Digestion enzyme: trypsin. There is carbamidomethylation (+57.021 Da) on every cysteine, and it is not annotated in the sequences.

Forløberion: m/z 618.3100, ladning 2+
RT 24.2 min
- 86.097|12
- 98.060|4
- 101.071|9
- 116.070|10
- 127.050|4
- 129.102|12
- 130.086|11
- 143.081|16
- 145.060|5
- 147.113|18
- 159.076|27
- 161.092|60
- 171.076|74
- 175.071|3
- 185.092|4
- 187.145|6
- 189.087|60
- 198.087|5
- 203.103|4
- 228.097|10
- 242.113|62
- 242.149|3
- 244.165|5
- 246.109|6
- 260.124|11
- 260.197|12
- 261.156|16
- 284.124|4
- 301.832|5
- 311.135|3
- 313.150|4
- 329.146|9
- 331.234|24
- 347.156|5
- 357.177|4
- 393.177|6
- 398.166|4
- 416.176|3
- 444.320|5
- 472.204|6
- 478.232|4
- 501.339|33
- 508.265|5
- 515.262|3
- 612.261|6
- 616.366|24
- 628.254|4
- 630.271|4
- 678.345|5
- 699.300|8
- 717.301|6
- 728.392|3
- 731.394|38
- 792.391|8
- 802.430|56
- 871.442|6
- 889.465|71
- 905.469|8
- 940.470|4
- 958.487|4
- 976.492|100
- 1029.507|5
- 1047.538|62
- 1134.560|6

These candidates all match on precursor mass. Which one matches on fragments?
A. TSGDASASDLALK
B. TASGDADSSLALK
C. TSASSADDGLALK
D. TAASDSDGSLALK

The peptide is TSASSADDGLALK (C).

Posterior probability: 0.99
Peak identities: 86.097 (L/I immonium) | 129.102 (y(1)-H2O) | 130.086 (y(1)-NH3) | 147.113 (y(1)) | 159.076 (int(SA)) | 161.092 (a(2)) | 171.076 (b(2)-H2O) | 175.071 (int(SS)) | 189.087 (b(2)) | 228.097 (int(SAS-H2O)) | 242.113 (b(3)-H2O) | 242.149 (int(GLA)) | 246.109 (int(SAS)) | 260.124 (b(3)) | 260.197 (y(2)) | 329.146 (b(4)-H2O) | 331.234 (y(3)) | 347.156 (b(4)) | 357.177 (int(DGLA)) | 416.176 (b(5)-H2O) | 444.320 (y(4)) | 501.339 (y(5)) | 515.262 (y(11)-H2O++) | 616.366 (y(6)) | 731.394 (y(7)) | 802.430 (y(8)) | 889.465 (y(9)) | 958.487 (y(10)-H2O) | 976.492 (y(10)) | 1047.538 (y(11)) | 1134.560 (y(12))